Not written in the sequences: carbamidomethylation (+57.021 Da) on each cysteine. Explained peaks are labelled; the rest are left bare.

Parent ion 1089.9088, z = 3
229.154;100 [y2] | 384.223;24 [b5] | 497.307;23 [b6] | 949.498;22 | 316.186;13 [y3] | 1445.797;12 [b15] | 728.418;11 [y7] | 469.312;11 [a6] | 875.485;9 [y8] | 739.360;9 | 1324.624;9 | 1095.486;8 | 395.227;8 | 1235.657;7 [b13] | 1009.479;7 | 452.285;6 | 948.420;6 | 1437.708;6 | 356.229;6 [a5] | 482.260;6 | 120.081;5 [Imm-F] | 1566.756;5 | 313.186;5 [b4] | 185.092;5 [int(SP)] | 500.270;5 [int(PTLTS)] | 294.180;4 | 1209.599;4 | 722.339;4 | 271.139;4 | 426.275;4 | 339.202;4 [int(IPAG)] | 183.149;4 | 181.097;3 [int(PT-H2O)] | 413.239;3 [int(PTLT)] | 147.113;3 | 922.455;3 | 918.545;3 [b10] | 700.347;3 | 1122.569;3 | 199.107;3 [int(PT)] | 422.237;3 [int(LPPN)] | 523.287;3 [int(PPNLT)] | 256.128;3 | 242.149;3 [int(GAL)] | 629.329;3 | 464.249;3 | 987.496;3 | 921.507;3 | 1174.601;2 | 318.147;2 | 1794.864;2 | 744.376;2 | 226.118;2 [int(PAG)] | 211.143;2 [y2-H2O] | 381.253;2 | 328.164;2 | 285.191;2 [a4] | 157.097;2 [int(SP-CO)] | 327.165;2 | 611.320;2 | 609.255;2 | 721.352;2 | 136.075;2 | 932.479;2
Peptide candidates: {"AGALALPPNLTSEPIPAGGCTFSGIFPTLTSPL": 0.90}
Calculated monoisotopic mass: 3266.6897 Da
Precursor mass error: +4.5 ppm
Explained intensity: 62%
Cleavages seen: 10 of 32
Protein: Protein Shroom3 (SHROOM3, Q8TF72)
Protein's organism: Homo sapiens

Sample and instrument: The sample originates from Homo sapiens. Conditions of this sample: material: primary fallopian tube epithelial cells. Spectra were acquired by HCD fragmentation.